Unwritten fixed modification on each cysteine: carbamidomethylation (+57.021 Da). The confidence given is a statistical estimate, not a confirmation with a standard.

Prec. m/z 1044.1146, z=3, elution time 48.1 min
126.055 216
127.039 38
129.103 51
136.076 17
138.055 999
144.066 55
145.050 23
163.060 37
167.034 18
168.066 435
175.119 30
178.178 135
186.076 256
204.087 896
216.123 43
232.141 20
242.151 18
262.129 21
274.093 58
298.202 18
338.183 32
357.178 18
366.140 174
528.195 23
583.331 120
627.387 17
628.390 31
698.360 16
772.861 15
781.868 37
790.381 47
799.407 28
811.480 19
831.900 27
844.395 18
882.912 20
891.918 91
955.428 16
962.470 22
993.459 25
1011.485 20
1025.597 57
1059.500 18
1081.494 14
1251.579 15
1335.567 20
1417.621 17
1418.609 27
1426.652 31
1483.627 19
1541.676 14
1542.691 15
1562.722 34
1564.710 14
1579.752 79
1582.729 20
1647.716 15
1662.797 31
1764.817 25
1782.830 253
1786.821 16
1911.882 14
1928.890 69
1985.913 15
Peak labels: y1 at 175.12 | y2 at 232.14 | y5 at 583.33 | y6 at 698.36 | y7 at 799.41 | y8 at 962.47 | b2 at 242.15 | b3 at 357.18 | HexNAc fragment at 138.06 | HexNAc fragment at 144.07 | HexNAc-2H2O at 168.07 | HexNAc-H2O at 186.08 | HexNAc at 204.09 | HexHexNAc at 366.14 | Hex2HexNAc at 528.20 | Y0²⁺ at 790.38 | Y1²⁺ at 891.92 | Y2²⁺ at 993.46 | Y0 at 1579.75 | Y1 at 1782.83 | Y1+Fuc at 1928.89 | Y2 at 1985.91 | imm Y at 136.08
Best candidate: IQDFNYTDHTLGR plus an N-glycan near 1550 Da; its composition is open, taking the precursor as the M+1 isotope peak, fairly high, 90%

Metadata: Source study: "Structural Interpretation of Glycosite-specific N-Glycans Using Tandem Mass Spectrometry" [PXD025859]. The sample: organism: Mus musculus; material: brain; treatment: hexosaminidase. enzyme=trypsin. Instrument: Orbitrap Fusion Lumos; fragmentation: HCD.